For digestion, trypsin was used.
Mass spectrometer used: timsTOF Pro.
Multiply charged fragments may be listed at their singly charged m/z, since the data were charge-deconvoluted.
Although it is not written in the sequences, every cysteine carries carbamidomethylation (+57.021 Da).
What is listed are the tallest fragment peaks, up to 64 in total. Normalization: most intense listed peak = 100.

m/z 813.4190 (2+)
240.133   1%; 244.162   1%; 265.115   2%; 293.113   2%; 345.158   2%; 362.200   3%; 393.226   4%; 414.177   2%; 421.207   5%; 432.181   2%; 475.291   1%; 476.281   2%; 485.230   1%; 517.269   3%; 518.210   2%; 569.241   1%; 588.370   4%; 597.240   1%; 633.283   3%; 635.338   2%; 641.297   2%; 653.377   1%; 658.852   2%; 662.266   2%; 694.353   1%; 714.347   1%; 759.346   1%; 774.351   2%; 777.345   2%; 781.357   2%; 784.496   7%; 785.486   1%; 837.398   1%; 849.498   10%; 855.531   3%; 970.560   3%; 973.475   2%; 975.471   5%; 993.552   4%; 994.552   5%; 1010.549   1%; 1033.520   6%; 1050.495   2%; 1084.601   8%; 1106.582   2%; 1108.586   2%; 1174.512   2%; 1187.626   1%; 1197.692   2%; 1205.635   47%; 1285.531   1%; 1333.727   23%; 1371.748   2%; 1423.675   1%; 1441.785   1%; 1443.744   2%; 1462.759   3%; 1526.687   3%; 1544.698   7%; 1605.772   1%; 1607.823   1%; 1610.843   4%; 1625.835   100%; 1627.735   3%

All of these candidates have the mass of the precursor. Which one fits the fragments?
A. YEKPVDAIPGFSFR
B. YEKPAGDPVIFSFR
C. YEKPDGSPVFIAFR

C; YEKPDGSPVFIAFR. How many b and y ions does each candidate match? 6 for A, 6 for B and 13 for C.

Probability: 0.99
Marked peaks: {"393.23": "y3", "653.38": "y5", "849.50": "y7", "993.55": "y9", "1108.59": "y10", "1205.64": "y11", "1333.73": "y12", "1462.76": "y13", "293.11": "b2", "421.21": "b3", "633.28": "b5", "777.35": "b7", "973.48": "b9", "1187.63": "y11-H2O", "658.85": "y12-NH3^2", "265.12": "a2", "1625.84": "p", "994.55": "y9 13C"}